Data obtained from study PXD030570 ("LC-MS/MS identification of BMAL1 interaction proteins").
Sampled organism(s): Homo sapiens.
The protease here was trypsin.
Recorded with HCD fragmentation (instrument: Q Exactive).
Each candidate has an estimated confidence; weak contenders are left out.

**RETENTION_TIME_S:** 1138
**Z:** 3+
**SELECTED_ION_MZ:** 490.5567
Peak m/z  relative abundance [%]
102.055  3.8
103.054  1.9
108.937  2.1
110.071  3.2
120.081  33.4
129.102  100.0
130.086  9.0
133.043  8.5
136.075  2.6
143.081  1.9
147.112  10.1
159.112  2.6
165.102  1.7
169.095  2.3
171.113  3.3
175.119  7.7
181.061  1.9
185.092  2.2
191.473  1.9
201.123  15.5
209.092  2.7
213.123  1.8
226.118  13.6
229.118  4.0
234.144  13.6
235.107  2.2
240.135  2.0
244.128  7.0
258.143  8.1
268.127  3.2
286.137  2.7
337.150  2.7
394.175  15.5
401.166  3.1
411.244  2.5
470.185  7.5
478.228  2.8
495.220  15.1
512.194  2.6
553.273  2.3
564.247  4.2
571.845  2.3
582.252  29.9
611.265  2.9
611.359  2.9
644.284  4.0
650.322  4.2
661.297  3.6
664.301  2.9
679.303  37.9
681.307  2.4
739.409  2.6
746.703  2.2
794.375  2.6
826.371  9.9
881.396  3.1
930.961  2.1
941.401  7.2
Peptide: (+57.02)-VEDKDFPSTC(+57.02)SK, 65%
Measured neutral mass: 1468.648 Da
Labelled peaks: 102.06: immonium E, 120.08: immonium F, 129.10: a1, 130.09: y1-NH3, 133.04: immonium C(cam), 147.11: y1, 185.09: int. PS, 234.14: y2, 244.13: int. DK, 258.14: a2, 268.13: b2-H2O, 286.14: b2, 394.18: y3, 401.17: b3, 495.22: y4, 564.25: y5-H2O, 582.25: y5, 644.28: b5, 661.30: y6-H2O, 679.30: y6, 826.37: y7, 941.40: y8